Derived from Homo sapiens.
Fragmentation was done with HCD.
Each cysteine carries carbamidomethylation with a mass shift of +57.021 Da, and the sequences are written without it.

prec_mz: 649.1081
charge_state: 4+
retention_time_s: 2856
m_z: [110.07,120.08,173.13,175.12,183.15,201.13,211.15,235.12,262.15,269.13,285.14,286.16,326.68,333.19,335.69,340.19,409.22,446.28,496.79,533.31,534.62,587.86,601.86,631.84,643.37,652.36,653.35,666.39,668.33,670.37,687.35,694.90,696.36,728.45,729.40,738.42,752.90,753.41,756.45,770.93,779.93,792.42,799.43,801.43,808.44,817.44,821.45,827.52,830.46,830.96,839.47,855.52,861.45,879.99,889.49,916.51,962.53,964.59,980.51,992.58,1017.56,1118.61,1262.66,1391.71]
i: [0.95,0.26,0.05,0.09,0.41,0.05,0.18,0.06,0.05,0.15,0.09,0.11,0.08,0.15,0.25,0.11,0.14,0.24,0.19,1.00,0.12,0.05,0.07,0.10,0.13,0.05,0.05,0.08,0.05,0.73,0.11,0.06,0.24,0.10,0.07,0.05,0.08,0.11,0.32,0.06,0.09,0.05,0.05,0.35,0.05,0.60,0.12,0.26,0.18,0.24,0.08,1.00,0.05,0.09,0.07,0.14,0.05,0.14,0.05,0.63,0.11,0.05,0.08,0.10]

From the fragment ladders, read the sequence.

Precursor m/z 649.1081 at 4+ works out to 2592.403 Da neutral mass.

y ions, from the C-terminus, starting at water plus a proton (19.018):
y1 175.12: +156.10 = R
y2 262.15: +87.03 = S
y3 333.19: +71.04 = A
y4 446.28: +113.09 = L/I
y5 533.31: +87.03 = S
y6 670.37: +137.06 = H
y7 817.44: +147.07 = F
y8 916.51: +99.07 = V
y9 1017.56: +101.05 = T
y10 1118.61: +101.05 = T
y12 1262.66: +144.05 = a gap that fits G + S (order open)
y13 1391.71: +129.05 = E
The whole peptide (MH+) lies 1201.70 above the last y ion, matching unidentified residues

b fragments, read from the N-terminus, starting with one proton (1.007):
b2 286.16: +285.15 = a gap that fits E + R, or V + W (order open)
b? 643.37: +357.21 = unidentified residues
b? 756.45: +113.08 = L/I
b? 855.52: +99.07 = V
b? 992.58: +137.06 = H

The complement of y 1391.71 lies 210.13 from b 992.58: a gap that fits L/I + P (order open)

What the steps support is [285.15 Da][357.21 Da]LVH[210.13 Da]E[144.05 Da]TTVFHSLASR; they leave the rest open. Any L could be I.

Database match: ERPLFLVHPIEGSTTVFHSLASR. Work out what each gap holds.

285.15 = ER (calculated 285.144)
357.21 = PLF (calculated 357.205)
210.13 = PI (calculated 210.137)
144.05 = GS (calculated 144.053)
Peptide mass: 2592.381 Da (calculated).

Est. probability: 0.95
Annotation: 175.12 is y(1), 262.15 is y(2), 333.19 is y(3), 446.28 is y(4), 533.31 is y(5), 670.37 is y(6), 335.69 is y(6)^2, 817.44 is y(7), 409.22 is y(7)^2, 916.51 is y(8), 1017.56 is y(9), 1118.61 is y(10), 1262.66 is y(12), 631.84 is y(12)^2, 1391.71 is y(13), 696.36 is y(13)^2, 752.90 is y(14)^2, 801.43 is y(15)^2, 534.62 is y(15)^3, 286.16 is b(2), 643.37 is b(5), 756.45 is b(6), 855.52 is b(7), 992.58 is b(8), 496.79 is b(8)^2, 601.86 is b(10)^2, 666.39 is b(11)^2, 694.90 is b(12)^2, 738.42 is b(13)^2, 839.47 is b(15)^2, 962.53 is b(17)^2, 652.36 is y(6)-H2O, 653.35 is y(6)-NH3, 326.68 is y(6)-H2O^2, 799.43 is y(7)-H2O, 687.35 is y(13)-H2O^2, 792.42 is y(15)-H2O^2, 861.45 is y(16)-NH3^2, 269.13 is b(2)-NH3, 729.40 is b(13)-H2O^2, 779.93 is b(14)-H2O^2, 830.46 is b(15)-H2O^2, 879.99 is b(16)-H2O^2, 728.45 is a(6), 827.52 is a(7), 964.59 is a(8), 173.13 is internal TV-CO, 183.15 is internal PL-CO, 201.13 is internal TV, 211.15 is internal PL, 235.12 is internal HP, 285.14 is internal FH, 340.19 is internal PIE, 110.07 is immonium H, 120.08 is immonium F, 753.41 is y(14)^2 13C, 830.96 is b(15)-H2O^2 13C